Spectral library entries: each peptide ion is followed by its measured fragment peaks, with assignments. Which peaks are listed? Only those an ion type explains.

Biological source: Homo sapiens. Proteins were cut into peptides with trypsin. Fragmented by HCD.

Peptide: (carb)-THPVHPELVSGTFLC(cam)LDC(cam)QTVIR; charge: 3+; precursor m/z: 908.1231
264.109 9 b2-H2O
274.121 9 LC(cam) internal
282.119 21 b2
288.202 20 y2
387.271 12 y3
421.199 17 b7^2+
477.742 28 b8^2+
488.317 17 y4
527.277 22 b9^2+
570.792 10 b10^2+
582.778 13 y9^2+
590.297 12 b11-H2O^2+
599.298 10 b11^2+
615.298 26 b5
616.377 11 y5
640.821 92 b12-H2O^2+
649.826 33 b12^2+
714.355 31 b13-H2O^2+
723.361 14 b13^2+
776.406 38 y6
779.902 14 b14^2+
814.413 13 y21^3+
891.432 81 y7
954.476 10 b8
1004.516 59 y8
1053.546 19 b9
1164.548 100 y9
1277.633 44 y10
1280.636 14 b12-H2O
1298.644 10 b12
1424.699 15 y11
1445.716 9 b13
1558.800 10 b14
Match probability: 0.90